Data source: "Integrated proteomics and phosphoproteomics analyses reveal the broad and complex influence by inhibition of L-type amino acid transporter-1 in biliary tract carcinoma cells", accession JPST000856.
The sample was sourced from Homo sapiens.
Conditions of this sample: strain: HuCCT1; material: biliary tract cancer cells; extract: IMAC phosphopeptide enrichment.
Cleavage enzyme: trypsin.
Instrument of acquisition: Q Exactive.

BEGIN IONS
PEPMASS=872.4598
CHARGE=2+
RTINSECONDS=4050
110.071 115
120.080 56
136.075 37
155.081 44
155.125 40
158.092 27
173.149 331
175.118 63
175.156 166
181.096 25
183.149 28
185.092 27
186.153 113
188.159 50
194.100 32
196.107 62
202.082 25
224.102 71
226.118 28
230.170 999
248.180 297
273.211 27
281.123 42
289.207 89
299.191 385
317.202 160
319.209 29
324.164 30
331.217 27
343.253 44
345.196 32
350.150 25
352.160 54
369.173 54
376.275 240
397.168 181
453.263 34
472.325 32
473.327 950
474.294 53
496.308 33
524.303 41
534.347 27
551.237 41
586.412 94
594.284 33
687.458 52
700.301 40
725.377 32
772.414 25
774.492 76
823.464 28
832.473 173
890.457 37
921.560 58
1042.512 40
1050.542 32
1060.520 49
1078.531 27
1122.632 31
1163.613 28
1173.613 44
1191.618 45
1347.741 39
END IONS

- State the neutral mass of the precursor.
  1742.905 Da [(m/z − 1.00728) × 2].

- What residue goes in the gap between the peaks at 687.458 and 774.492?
  Taking the difference yields 87.034, in agreement with serine (S), residue mass 87.032.

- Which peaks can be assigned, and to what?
  - y1 +K(tmt), 376.28
- y2 +P, 473.33
- y3 +L, 586.41
- y4 +T, 687.46
- y5 +S, 774.49
- y6 +F, 921.56
- y8 +SN, 1122.63
- y11 +PGA, 1347.74
- b1 +(tmt)-S(ph), 397.17
- b3 +PG, 551.24
- b3-98, 453.26
- b4-98, 524.30
- b6-98, 725.38
- b9-98, 1060.52
- b10-98, 1173.61
- a1, 369.17
- prec-98^2, 823.46
- internal-PGA, 226.12
- immonium F, 120.08
- cleaved tag, 230.17

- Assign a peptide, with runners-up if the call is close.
  (tmt)-S(ph)PGASNFSTLPK(tmt)
Match confidence: 0.99
Competing matches: none